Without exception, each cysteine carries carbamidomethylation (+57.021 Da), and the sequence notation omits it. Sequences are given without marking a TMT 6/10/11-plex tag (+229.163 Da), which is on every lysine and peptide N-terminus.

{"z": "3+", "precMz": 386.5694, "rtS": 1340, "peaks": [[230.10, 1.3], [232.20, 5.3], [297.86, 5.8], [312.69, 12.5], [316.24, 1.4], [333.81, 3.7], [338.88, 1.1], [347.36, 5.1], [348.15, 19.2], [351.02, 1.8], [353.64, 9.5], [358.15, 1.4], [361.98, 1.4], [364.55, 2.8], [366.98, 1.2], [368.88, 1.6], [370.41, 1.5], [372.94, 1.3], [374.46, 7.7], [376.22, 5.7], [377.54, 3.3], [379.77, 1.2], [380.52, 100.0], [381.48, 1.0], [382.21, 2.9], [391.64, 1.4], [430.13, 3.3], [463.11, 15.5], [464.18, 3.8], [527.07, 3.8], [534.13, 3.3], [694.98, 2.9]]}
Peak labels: {"prec-H2O+++": 380.52, "b5++": 348.15, "y2+": 463.11, "b4++": 312.69, "y1+": 376.22, "y2++": 232.20, "b3+": 527.07, "y2+ isotope": 464.18, "b2+": 430.13, "y3+": 534.13, "y5++": 364.55}
Plausible peptides:
  AEPPASK (confidence 98%)
Mods: only the fixed ones
Formula: C46[13C]8H90N10[15N]2O15
Precursor mass error: +0.5 ppm
Matched intensity: 75%
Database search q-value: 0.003
Protein: Receptor expression-enhancing protein 2 (Reep2, Q8VCD6)
Observed mass: 1156.686 Da
Stretches of unproven order: A1-E2

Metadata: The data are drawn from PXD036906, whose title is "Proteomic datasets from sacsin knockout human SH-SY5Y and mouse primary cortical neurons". This sample is of Mus musculus origin. Protein digestion was performed with trypsin. Frag. method: CID. Low-resolution MS/MS; allow 0.5 m/z on fragment masses.